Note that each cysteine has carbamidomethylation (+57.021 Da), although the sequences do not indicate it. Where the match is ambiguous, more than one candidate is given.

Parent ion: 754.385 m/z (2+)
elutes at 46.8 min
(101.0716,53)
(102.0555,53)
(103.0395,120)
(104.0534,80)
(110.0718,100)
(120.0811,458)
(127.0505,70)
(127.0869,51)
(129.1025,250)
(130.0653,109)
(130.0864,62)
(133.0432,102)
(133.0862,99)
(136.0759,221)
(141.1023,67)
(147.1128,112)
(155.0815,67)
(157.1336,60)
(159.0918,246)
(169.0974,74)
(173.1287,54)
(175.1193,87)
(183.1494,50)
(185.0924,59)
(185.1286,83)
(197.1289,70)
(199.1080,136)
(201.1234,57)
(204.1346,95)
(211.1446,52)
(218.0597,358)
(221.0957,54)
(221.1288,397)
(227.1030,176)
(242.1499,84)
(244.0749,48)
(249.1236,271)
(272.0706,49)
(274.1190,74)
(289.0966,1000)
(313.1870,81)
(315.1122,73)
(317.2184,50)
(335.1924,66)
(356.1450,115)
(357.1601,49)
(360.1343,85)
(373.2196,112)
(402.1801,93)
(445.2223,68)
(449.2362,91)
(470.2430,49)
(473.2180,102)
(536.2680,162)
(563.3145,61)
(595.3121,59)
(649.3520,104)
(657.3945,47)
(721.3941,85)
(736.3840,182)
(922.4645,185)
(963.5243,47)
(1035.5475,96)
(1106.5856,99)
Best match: CGALALWSLSNSTK
Chance of being right: 0.99
PTMs: only the fixed ones
Chemical formula: C65H106N18O21S
Monoisotopic mass: 1506.7501 Da
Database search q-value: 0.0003
Residues the ladder does not order: C1-G2, S12-T13
Peaks accounted for: [(129.10, "y1-H2O"), (130.09, "y1-NH3"), (133.04, "a1"), (147.11, "y1"), (159.09, "imm W"), (218.06, "b2"), (242.15, "internal-GAL"), (289.10, "b3"), (313.19, "internal-GALA"), (335.19, "y3"), (402.18, "b4"), (445.22, "a5"), (449.24, "y4"), (473.22, "b5"), (536.27, "y5"), (649.35, "y6"), (736.38, "y7"), (922.46, "y8"), (1035.55, "y9"), (1106.59, "y10")]

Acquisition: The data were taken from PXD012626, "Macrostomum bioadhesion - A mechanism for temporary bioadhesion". The sample was sourced from Macrostomum lignano. The sample: strain: DV1. The sample was digested using trypsin. The mass spectrometer used was Q Exactive, with HCD as the fragmentation method.